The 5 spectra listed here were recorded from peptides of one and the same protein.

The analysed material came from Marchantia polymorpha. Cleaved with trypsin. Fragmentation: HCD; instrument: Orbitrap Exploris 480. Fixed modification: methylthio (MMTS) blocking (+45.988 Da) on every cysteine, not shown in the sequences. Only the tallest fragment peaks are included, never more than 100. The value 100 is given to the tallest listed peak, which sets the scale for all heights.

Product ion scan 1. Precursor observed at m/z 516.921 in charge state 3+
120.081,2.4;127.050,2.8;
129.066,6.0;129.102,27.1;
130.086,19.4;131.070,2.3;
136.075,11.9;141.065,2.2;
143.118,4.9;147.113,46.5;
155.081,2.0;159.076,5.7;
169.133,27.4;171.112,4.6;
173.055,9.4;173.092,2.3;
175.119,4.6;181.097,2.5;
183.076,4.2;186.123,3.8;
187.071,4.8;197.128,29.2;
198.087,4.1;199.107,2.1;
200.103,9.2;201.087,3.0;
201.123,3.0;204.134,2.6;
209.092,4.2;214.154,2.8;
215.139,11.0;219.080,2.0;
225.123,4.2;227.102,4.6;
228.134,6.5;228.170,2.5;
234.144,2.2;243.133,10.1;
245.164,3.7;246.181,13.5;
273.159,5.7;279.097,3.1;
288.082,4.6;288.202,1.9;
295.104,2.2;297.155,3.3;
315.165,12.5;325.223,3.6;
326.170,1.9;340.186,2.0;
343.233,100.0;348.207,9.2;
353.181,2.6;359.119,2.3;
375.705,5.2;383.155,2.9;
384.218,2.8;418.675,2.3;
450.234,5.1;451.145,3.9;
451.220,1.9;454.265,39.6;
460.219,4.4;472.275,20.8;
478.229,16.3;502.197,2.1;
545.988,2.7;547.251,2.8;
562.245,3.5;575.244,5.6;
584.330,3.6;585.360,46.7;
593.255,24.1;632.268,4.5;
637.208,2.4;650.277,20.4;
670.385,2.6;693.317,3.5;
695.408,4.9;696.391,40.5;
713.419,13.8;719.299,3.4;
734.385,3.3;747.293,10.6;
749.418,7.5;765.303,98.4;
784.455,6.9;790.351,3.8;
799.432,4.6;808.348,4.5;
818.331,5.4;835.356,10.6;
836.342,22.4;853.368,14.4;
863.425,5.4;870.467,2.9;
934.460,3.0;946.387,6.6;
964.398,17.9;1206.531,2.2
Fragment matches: 147.113 y(1) +K; 246.181 y(2) +V; 343.233 y(3) +P; 472.275 y(4) +E; 585.360 y(5) +I; 713.419 y(6) +Q; 784.455 y(7) +A; 186.123 b(2) +KG; 315.165 b(3) +E; 478.229 b(4) +Y; 593.255 b(5) +D; 650.277 b(6) +G; 765.303 b(7) +D; 383.155 b(7)^2; 836.342 b(8) +A; 418.675 b(8)^2; 964.398 b(9) +Q; 1206.531 b(11) +IE; 129.102 y(1)-H2O; 130.086 y(1)-NH3; 228.170 y(2)-H2O; 325.223 y(3)-H2O; 454.265 y(4)-H2O; 695.408 y(6)-H2O; 696.391 y(6)-NH3; 348.207 y(6)-H2O^2; 384.218 y(7)-NH3^2; 297.155 b(3)-H2O; 460.219 b(4)-H2O; 575.244 b(5)-H2O; 632.268 b(6)-H2O; 747.293 b(7)-H2O; 818.331 b(8)-H2O; 946.387 b(9)-H2O; 693.317 b(13)-NH3^2; 450.234 a(4); 808.348 a(8); 159.076 int(GE-CO); 169.133 int(PV-CO); 173.055 int(DG); 187.071 int(GE); 197.128 int(PV); 199.107 int(EP-CO); 200.103 int(AQ); 209.092 int(EP-H2O); 215.139 int(IE-CO); 225.123 int(IE-H2O); 227.102 int(EP); 243.133 int(IE); 279.097 int(YD); 288.082 int(DGD); 326.170 int(EPV); 340.186 int(IEP); 359.119 int(DGDA); 451.145 int(YDGD); 136.075 imm(Y)
Interpretation: KGEYDGDAQIEPVK, probability 0.99

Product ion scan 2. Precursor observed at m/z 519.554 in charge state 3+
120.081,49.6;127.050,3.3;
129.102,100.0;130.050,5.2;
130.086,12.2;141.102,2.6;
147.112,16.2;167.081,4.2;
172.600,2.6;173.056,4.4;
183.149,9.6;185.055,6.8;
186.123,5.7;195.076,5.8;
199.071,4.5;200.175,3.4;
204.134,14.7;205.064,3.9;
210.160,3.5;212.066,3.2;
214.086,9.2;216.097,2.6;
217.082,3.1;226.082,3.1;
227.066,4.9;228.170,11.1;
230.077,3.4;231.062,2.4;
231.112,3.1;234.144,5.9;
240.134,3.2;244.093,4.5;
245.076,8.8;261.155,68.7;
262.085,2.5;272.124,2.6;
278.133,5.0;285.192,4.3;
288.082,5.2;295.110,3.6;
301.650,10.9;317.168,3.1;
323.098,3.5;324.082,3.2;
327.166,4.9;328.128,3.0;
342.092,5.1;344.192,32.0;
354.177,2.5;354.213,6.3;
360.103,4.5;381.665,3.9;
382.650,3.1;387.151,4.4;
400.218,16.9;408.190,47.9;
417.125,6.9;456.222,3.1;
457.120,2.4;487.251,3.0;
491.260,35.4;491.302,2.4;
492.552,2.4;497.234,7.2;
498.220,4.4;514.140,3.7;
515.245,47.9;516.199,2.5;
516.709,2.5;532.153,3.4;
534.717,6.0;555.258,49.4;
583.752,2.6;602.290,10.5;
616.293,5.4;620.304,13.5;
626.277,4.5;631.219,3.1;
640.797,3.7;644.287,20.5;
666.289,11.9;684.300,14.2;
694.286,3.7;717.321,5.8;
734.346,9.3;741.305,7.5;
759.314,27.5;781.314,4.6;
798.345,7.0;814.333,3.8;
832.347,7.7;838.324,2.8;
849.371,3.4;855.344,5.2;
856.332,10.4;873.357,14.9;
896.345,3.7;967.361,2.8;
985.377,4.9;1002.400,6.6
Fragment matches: 147.112 y(1) +K; 204.134 y(2) +G; 261.155 y(3) +G; 408.190 y(4) +M(ox); 555.258 y(5) +F; 278.133 y(5)^2; 684.300 y(6) +E; 798.345 y(7) +N; 228.170 b(2) +KV; 285.192 b(3) +G; 400.218 b(4) +D; 515.245 b(5) +D; 644.287 b(6) +E; 759.314 b(7) +D; 873.357 b(8) +N; 1002.400 b(9) +E; 129.102 y(1)-H2O; 130.086 y(1)-NH3; 186.123 y(2)-H2O; 344.192 y(4)-CH4SO; 491.260 y(5)-CH4SO; 620.304 y(6)-CH4SO; 666.289 y(6)-H2O; 734.346 y(7)-CH4SO; 781.314 y(7)-NH3; 849.371 y(8)-CH4SO; 896.345 y(8)-NH3; 210.160 b(2)-H2O; 497.234 b(5)-H2O; 498.220 b(5)-NH3; 626.277 b(6)-H2O; 741.305 b(7)-H2O; 855.344 b(8)-H2O; 856.332 b(8)-NH3; 985.377 b(9)-NH3; 200.175 a(2); 487.251 a(5); 616.293 a(6); 173.056 int(GD); 205.064 int(M(ox)G); 216.097 int(NE-CO); 217.082 int(DE-CO); 226.082 int(NE-H2O); 227.066 int(DE-H2O); 230.077 int(DN); 231.062 int(DD); 244.093 int(NE); 245.076 int(DE); 262.085 int(M(ox)GG); 272.124 int(VGD); 288.082 int(GDD); 295.110 int(FM(ox)); 342.092 int(DDE-H2O); 360.103 int(DDE); 387.151 int(VGDD); 417.125 int(GDDE); 120.081 imm(F)
Interpretation: KVGDDEDNEFM(ox)GGK, probability 0.99

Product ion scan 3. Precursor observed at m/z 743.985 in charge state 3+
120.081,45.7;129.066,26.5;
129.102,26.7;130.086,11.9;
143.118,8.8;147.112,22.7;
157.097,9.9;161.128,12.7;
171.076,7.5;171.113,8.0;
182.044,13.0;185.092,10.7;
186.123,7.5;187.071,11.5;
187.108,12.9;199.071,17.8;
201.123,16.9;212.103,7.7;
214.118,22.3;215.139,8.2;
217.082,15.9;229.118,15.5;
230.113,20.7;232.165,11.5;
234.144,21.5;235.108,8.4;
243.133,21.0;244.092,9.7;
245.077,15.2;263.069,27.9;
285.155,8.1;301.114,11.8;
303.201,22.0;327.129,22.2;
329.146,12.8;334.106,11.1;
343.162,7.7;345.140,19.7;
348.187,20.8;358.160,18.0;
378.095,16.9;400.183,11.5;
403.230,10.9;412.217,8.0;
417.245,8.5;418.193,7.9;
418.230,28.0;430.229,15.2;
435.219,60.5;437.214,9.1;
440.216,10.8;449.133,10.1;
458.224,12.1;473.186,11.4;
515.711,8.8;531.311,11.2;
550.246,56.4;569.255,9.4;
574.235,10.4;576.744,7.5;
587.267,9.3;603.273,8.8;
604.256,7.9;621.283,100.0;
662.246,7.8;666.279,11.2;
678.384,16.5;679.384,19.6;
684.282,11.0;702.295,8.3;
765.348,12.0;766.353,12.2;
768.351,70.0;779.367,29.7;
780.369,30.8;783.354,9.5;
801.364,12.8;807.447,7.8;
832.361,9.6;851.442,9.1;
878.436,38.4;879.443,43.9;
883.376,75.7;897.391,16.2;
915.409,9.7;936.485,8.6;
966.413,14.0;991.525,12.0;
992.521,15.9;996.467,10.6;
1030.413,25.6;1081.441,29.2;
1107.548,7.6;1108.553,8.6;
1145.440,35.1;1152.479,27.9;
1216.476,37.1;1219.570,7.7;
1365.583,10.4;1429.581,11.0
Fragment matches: 147.112 y(1) +K; 234.144 y(2) +S; 348.187 y(3) +N; 435.219 y(4) +S; 550.246 y(5) +D; 621.283 y(6) +A; 768.351 y(7) +F; 883.376 y(8) +D; 1030.413 y(9) +M(ox); 515.711 y(9)^2; 1145.440 y(10) +D; 1216.476 y(11) +A; 1429.581 y(14) +GGV; 129.066 b(2) +GA; 230.113 b(3) +T; 345.140 b(4) +D; 458.224 b(5) +L; 587.267 b(6) +E; 702.295 b(7) +D; 801.364 b(8) +V; 915.409 b(10) +GG; 129.102 y(1)-H2O; 130.086 y(1)-NH3; 418.193 y(4)-NH3; 603.273 y(6)-H2O; 604.256 y(6)-NH3; 966.413 y(9)-CH4SO; 1081.441 y(10)-CH4SO; 1152.479 y(11)-CH4SO; 1365.583 y(14)-CH4SO; 212.103 b(3)-H2O; 327.129 b(4)-H2O; 440.216 b(5)-H2O; 569.255 b(6)-H2O; 684.282 b(7)-H2O; 783.354 b(8)-H2O; 897.391 b(10)-H2O; 996.467 b(11)-H2O; 430.229 a(5); 143.118 int(VA-CO); 157.097 int(VG); 171.113 int(VA); 187.071 int(AD); 199.071 int(TD-H2O); 201.123 int(DL-CO); 214.118 int(VGG); 215.139 int(LE-CO); 217.082 int(TD); 229.118 int(DL); 243.133 int(LE); 245.077 int(ED); 263.069 int(DM(ox)); 285.155 int(GGVA); 329.146 int(DVGG); 334.106 int(ADM(ox)); 343.162 int(GVAD); 358.160 int(DLE); 378.095 int(DM(ox)D); 449.133 int(ADM(ox)D); 473.186 int(DLED); 120.081 imm(F)
Interpretation: GATDLEDVGGVADM(ox)DFADSNSK, probability 0.99

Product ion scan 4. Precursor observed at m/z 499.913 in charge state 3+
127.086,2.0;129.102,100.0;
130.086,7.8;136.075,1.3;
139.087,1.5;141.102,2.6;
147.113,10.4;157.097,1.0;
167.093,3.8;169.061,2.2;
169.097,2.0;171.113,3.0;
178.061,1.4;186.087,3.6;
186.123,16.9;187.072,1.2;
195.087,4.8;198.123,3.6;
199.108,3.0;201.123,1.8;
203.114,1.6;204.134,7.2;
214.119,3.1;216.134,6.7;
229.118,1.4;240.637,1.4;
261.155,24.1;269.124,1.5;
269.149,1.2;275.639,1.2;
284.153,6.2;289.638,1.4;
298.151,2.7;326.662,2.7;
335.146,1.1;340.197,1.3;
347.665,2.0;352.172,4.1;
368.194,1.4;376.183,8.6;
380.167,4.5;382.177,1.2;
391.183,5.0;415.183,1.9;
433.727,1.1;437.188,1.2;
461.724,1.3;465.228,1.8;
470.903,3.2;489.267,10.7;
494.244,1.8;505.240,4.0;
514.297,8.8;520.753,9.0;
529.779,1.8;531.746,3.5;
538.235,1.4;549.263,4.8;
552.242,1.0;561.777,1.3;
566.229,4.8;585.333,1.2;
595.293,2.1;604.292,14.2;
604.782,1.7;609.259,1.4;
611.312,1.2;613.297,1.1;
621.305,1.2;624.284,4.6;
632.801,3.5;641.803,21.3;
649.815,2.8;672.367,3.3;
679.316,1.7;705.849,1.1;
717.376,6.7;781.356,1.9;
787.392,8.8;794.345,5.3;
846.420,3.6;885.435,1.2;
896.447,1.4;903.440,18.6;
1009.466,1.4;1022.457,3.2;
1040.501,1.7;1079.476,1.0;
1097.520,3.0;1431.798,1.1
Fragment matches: 147.113 y(1) +K; 204.134 y(2) +G; 261.155 y(3) +G; 376.183 y(4) +D; 489.267 y(5) +L; 604.292 y(6) +D; 717.376 y(7) +I; 846.420 y(8) +E; 903.440 y(9) +G; 1040.501 y(10) +H; 520.753 y(10)^2; 1097.520 y(11) +G; 549.263 y(11)^2; 613.297 y(12)^2 +Q; 641.803 y(13)^2 +G; 705.849 y(14)^2 +K; 470.903 y(14)^3; 216.134 b(2) +SK; 595.293 b(6); 298.151 b(6)^2; 326.662 b(7)^2 +G; 781.356 b(8) +E; 391.183 b(8)^2; 1009.466 b(10) +ID; 505.240 b(10)^2; 561.777 b(11)^2 +L; 129.102 y(1)-H2O; 130.086 y(1)-NH3; 186.123 y(2)-H2O; 885.435 y(9)-H2O; 604.782 y(12)-NH3^2; 632.801 y(13)-H2O^2; 198.123 b(2)-H2O; 199.108 b(2)-NH3; 289.638 b(6)-NH3^2; 382.177 b(8)-H2O^2; 167.093 int(GH-CO); 169.061 int(GE-H2O); 186.087 int(GQ); 187.072 int(GE); 195.087 int(GH); 201.123 int(ID-CO); 229.118 int(ID); 380.167 int(GQGH); 415.183 int(GEID)
Interpretation: SKGQGHGEIDLDGGK, probability 0.99
Another precursor seems to contribute: NVDSAPGNVK/2 at m/z 500.76, with 214.119 b(2); 514.297 y(5); 585.333 y(6); 672.367 y(7); 787.392 y(8)

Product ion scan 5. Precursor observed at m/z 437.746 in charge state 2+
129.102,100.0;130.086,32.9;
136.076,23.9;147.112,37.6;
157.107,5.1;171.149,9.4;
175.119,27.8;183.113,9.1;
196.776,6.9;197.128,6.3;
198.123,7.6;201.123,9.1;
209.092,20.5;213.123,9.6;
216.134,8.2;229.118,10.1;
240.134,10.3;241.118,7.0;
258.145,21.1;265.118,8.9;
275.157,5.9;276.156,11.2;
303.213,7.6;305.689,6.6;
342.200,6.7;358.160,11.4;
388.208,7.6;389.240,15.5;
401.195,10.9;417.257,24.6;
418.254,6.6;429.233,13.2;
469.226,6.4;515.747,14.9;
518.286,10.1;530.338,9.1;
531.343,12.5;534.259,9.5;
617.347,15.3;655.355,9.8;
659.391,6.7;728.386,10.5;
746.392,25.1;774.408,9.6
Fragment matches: 147.112 y(1) +K; 276.156 y(2) +E; 389.240 y(3) +L; 518.286 y(4) +E; 617.347 y(5) +V; 746.392 y(6) +E; 258.145 b(2) +KE; 728.386 b(6); 129.102 y(1)-H2O; 130.086 y(1)-NH3; 240.134 b(2)-H2O; 241.118 b(2)-NH3; 469.226 b(4)-NH3; 429.233 parent-NH3^2; 342.200 int(VEL); 358.160 int(EVE)
Interpretation: KEVELEK, probability 0.99

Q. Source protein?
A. RRM domain-containing protein (AXG93_203s1170, A0A176VK52).

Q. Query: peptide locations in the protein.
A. SKGQGHGEIDLDGGK (99-113), KGEYDGDAQIEPVK (196-209), KEVELEK (317-323), GATDLEDVGGVADMDFADSNSK (331-352), KVGDDEDNEFMGGK (356-369).

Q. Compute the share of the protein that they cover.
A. 72 of 697 amino acid residues (10%).